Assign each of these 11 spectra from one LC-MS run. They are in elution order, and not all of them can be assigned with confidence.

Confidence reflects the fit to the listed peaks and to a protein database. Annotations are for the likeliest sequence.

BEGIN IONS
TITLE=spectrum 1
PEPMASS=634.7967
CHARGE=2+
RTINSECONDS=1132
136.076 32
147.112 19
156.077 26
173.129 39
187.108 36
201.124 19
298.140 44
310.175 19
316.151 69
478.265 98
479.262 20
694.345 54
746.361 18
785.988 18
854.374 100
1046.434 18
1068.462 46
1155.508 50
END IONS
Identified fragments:
147.11 → y1
310.18 → y2
478.27 → y4
694.35 → y6
854.37 → y7
1068.46 → y9
1155.51 → y10
201.12 → b2
316.15 → b3
298.14 → b3-H2O
173.13 → a2
136.08 → immonium Y
Rank 1: LSDVC(+57.02)SEPAYK
Conf.: secure

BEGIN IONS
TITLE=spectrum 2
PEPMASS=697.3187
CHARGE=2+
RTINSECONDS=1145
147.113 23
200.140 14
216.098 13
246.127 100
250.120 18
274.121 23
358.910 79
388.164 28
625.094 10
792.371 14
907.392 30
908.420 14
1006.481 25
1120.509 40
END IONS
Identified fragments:
147.11 → y1
792.37 → y7
907.39 → y8
1120.51 → y10
274.12 → b2
388.16 → b3
246.13 → a2
216.10 → internal-NT
Rank 1: C(+57.02)LNVDDNTTVDK
Conf.: probable

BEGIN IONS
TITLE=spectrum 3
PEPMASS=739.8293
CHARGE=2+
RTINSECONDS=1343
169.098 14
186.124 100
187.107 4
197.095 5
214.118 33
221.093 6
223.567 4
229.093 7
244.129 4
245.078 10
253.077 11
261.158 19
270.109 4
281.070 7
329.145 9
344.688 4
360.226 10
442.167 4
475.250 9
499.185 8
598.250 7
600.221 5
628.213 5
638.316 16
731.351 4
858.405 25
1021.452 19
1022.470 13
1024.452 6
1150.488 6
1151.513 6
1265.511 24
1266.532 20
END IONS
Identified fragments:
261.16 → y2
360.23 → y3
475.25 → y4
638.32 → y5
858.41 → y7
1021.45 → y8
1150.49 → y9
1265.51 → y10
214.12 → b2
329.15 → b3
244.13 → y2-NH3
197.10 → b2-NH3
186.12 → a2
221.09 → internal-YG
245.08 → internal-DE
499.19 → internal-GYYD
Rank 1: NVDEYGYYDVNK
Conf.: secure

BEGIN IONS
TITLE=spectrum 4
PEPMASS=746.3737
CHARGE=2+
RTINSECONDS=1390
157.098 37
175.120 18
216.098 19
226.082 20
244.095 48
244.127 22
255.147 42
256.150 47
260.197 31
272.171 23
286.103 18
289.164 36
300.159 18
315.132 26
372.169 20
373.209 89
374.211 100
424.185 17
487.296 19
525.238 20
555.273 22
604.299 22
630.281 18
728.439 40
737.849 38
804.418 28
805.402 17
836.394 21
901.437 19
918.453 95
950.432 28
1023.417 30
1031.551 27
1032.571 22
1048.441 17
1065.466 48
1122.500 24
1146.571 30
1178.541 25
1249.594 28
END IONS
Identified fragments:
604.30 → y5
804.42 → y7
918.45 → y8
1031.55 → y9
1146.57 → y10
157.10 → b2
244.13 → b3
901.44 → y8-NH3
555.27 → b6-H2O
Rank 1: VGSTDINSLNDEVK with an M+1 precursor
Conf.: secure

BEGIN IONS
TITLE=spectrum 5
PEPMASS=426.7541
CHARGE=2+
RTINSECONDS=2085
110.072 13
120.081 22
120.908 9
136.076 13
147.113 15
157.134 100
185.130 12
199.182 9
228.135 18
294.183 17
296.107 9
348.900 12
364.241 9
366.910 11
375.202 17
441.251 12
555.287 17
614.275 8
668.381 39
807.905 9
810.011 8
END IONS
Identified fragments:
147.11 → y1
294.18 → y2
441.25 → y3
668.38 → y5
185.13 → b2
157.13 → a2
228.14 → internal-IN
375.20 → internal-INF
120.08 → immonium F
Rank 1: AIINFFK
Conf.: secure

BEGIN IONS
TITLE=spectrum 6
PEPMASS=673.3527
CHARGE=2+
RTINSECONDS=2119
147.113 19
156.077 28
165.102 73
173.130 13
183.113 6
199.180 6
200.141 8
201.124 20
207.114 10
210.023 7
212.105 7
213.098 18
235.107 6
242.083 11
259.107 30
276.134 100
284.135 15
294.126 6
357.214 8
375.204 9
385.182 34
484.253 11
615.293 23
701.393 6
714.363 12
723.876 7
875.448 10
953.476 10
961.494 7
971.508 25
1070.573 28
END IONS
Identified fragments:
156.08 → y1
213.10 → y2
284.14 → y3
385.18 → y4
484.25 → y5
615.29 → y6
714.36 → y7
971.51 → y10
1070.57 → y11
276.13 → b2
375.20 → b3
259.11 → b2-NH3
173.13 → internal-SL-CO
183.11 → internal-SL-H2O
201.12 → internal-SL
357.21 → internal-VGSL
Rank 1: FQVGSLVMVTAGH
Conf.: secure

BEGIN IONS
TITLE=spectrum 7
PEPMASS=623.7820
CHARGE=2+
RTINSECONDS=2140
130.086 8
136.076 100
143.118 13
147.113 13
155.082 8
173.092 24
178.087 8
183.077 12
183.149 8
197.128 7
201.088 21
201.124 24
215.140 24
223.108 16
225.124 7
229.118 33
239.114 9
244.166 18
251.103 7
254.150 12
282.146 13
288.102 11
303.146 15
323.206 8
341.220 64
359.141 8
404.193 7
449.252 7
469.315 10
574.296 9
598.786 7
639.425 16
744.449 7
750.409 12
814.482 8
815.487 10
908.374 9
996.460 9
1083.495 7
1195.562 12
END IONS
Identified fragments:
303.15 → y2
404.19 → y3
574.30 → y5
996.46 → y9
1083.50 → y10
251.10 → b2
223.11 → a2
136.08 → immonium Y
Rank 1: YSGSFMGLTHF
Conf.: probable

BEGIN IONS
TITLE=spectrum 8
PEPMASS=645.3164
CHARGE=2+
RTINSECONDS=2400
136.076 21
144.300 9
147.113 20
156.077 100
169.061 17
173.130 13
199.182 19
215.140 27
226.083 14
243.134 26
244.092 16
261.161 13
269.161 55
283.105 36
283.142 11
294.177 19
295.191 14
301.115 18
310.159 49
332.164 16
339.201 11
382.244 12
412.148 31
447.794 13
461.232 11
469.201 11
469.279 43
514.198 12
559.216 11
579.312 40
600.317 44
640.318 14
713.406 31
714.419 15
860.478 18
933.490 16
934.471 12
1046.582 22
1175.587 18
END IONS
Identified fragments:
156.08 → y1
269.16 → y2
382.24 → y3
469.28 → y4
600.32 → y5
713.41 → y6
860.48 → y7
301.12 → b3
169.06 → b2-H2O
283.11 → b3-H2O
412.15 → b4-H2O
559.22 → b5-H2O
226.08 → internal-NE-H2O
244.09 → internal-NE
261.16 → internal-FL
332.16 → internal-LMS
Rank 1: EGNEFLMSILH
Conf.: secure

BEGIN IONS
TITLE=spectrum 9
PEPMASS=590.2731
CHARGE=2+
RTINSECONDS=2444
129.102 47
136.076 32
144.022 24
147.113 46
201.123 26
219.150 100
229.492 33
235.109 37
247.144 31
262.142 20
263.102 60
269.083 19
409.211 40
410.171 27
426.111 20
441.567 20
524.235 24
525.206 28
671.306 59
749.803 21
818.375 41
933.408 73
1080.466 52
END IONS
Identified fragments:
147.11 → y1
262.14 → y2
409.21 → y3
524.24 → y4
671.31 → y5
818.38 → y6
933.41 → y7
1080.47 → y8
247.14 → b2
129.10 → y1-H2O
219.15 → a2
235.11 → internal-FD-CO
263.10 → internal-FD
410.17 → internal-FDF
Rank 1: VFDFFDFDK
Conf.: secure

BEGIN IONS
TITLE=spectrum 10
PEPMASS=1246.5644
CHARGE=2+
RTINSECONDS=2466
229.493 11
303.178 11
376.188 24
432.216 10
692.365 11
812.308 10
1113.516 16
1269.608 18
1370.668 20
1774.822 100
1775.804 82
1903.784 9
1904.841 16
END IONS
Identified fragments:
303.18 → y3
432.22 → y4
692.37 → y6
1113.52 → y9
1269.61 → y11
1370.67 → y12
1774.82 → y15
Rank 1: LMDTQEPC(+57.02)FTGVYEEFIEGAR
Conf.: probable

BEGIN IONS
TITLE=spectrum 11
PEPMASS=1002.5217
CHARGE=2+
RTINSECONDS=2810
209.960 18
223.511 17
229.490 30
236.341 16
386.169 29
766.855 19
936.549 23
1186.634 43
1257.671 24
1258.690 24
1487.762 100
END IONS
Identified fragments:
936.55 → y8
1186.63 → y10
1257.67 → y11
1487.76 → y13
386.17 → b4-H2O
Rank 1: TTNSITEASYSFLTSLIR
Conf.: uncertain

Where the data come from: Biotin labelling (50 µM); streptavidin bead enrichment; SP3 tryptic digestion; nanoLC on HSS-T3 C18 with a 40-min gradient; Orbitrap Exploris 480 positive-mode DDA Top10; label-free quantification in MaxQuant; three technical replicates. Experimental condition: organism: Plasmodium falciparum; strain: NF54; extract: streptavidin pull-down of biotinylated proteins; method: nanoLC-MS/MS Orbitrap Exploris 480 DDA positive mode. Digestion: trypsin. Fragmentation type: HCD.